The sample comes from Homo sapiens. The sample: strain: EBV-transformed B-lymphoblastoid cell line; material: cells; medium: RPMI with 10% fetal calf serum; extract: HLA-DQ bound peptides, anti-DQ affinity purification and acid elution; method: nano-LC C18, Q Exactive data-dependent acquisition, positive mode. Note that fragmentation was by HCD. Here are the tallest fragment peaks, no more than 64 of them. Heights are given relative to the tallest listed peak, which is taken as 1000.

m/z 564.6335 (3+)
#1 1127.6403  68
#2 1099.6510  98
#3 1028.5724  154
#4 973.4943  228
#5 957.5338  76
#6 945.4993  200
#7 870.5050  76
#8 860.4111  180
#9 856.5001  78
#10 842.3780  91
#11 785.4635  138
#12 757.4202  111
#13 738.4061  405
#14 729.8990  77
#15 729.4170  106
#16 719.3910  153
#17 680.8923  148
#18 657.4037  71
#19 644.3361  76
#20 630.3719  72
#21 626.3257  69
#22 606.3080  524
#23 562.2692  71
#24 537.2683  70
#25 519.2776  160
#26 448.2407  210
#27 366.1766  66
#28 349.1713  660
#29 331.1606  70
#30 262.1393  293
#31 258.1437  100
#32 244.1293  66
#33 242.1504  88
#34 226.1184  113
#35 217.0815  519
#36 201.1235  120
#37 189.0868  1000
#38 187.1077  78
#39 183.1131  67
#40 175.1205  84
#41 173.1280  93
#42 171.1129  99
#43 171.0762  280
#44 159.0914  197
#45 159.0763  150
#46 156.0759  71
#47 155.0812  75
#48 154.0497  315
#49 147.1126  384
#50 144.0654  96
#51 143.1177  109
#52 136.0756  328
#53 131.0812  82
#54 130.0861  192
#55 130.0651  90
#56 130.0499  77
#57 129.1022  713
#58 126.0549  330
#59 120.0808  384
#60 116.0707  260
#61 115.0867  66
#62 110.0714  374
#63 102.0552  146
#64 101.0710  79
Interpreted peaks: y1 147.1126; y2 262.1393; y3 349.1713; y4 448.2407; y5 519.2776; y6 606.3080; y7 719.3910; y12++ 630.3719; y13++ 680.8923; y14++ 738.4061; b2 217.0815; b8 860.4111; b9 973.4943; y1-H2O 129.1022; y1-NH3 130.0861; y2-H2O 244.1293; y3-H2O 331.1606; y14-NH3++ 729.8990; a2 189.0868; a9 945.4993; int AS-CO 131.0812; int AV-CO 143.1177; int AS 159.0763; int AV 171.1129; int SL-CO 173.1280; int SL-H2O 183.1131; int VS 187.1077; int SL 201.1235; int SAV 258.1437; E immonium 102.0552
Top candidate: SEDTIRASLISAVSDK
Reliability: 99%
Calculated monoisotopic mass: 1690.8737 Da
Intensity explained: 61%
Bond coverage: 11 of 15
Measured neutral mass: 1690.879 Da